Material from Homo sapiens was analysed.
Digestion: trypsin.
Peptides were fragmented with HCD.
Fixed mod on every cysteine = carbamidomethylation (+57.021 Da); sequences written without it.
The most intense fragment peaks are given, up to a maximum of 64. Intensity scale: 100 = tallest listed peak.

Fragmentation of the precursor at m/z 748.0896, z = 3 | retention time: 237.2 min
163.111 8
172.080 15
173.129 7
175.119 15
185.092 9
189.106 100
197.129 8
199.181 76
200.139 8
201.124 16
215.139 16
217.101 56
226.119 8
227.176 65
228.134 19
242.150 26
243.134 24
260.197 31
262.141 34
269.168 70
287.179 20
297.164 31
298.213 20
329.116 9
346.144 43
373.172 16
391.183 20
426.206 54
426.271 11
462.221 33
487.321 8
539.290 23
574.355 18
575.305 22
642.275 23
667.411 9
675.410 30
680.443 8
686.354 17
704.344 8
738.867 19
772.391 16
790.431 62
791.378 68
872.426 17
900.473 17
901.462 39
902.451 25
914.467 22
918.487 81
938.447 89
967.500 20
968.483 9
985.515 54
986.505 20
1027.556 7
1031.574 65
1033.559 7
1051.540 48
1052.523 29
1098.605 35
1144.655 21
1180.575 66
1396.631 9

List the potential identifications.
- LLAAGLQCSALLLQDTSNLLK 0.99

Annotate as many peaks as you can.
* 199.181 = a2
* 227.176 = b2
* 242.150 = int. AGL
* 260.197 = y2
* 298.213 = b3
* 426.271 = b5
* 487.321 = y4
* 574.355 = y5
* 667.411 = b7
* 675.410 = y6
* 790.431 = y7
* 900.473 = y8-18
* 901.462 = y8-17
* 914.467 = b9
* 918.487 = y8
* 967.500 = b10-18
* 968.483 = b10-17
* 985.515 = b10
* 1031.574 = y9
* 1098.605 = b11
* 1144.655 = y10

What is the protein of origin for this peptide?
Cysteine sulfinic acid decarboxylase (CSAD, Q9Y600), residues 306 to 326.

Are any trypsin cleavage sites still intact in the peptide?
None were missed.

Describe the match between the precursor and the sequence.
Error +3.0 ppm vs. calculated m/z 748.0874.

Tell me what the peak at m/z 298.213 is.
m/z 298.213 is labelled b3, which refers to the first 3 residues (LLA), charge 1+.